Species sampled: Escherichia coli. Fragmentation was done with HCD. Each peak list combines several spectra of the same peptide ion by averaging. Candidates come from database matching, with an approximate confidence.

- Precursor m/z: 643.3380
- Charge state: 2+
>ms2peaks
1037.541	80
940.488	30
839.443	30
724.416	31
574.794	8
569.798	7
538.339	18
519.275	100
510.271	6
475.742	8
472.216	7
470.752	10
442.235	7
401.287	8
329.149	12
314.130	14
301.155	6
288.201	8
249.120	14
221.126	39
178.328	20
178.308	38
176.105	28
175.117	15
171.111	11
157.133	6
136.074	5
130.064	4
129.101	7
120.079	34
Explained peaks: 120.079 F immonium | 175.117 y1 | 221.126 a2 | 249.120 b2 | 288.201 y2 | 314.130 internal PTD | 401.287 y3 | 470.752 y7++ | 510.271 y8-H2O++ | 519.275 y8++ | 538.339 y4 | 569.798 y9++ | 724.416 y5 | 839.443 y6 | 940.488 y7 | 1037.541 y8
Plausible peptides:
1. FTPTDWHLLR	0.99
Formula: C61H88N16O15; Matched intensity: 73%; Organism: Escherichia coli